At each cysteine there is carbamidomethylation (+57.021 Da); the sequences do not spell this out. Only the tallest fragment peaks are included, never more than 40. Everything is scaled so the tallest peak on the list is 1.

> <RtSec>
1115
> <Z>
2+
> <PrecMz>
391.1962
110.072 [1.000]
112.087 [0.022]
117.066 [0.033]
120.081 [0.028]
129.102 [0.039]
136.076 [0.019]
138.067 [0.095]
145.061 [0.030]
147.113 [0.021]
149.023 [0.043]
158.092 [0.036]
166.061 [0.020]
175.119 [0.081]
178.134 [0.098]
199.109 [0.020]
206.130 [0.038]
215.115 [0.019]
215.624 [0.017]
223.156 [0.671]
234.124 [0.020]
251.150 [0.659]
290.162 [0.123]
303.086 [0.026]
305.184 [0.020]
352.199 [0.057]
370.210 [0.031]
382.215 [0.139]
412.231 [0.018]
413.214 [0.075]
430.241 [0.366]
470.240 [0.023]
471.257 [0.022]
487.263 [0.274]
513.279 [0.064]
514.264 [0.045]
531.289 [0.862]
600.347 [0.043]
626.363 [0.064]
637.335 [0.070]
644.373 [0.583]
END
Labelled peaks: 147.11 (y1) | 305.18 (y3) | 637.34 (y6) | 145.06 (b2) | 129.10 (y1-H2O) | 117.07 (a2) | 120.08 (F immonium)
ID: GSGFQGTK
Conf.: fairly confident, 90%
PTMs: none | Formula: C33H52N10O12 | Calculated mass: 780.3766 Da | Error: +1.6 ppm | Bonds covered: 3 of 7 | Organism: Homo sapiens
Likely also present: HLTPTGR [z=2] - 175.12 (y1) | 251.15 (b2) | 352.20 (b3) | 430.24 (y4) | 531.29 (y5) | 644.37 (y6)

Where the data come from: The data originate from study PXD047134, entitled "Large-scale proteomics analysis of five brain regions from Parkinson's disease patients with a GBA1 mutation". Species sampled: Homo sapiens. Cleaved with trypsin. Measured on Q Exactive HF (HCD).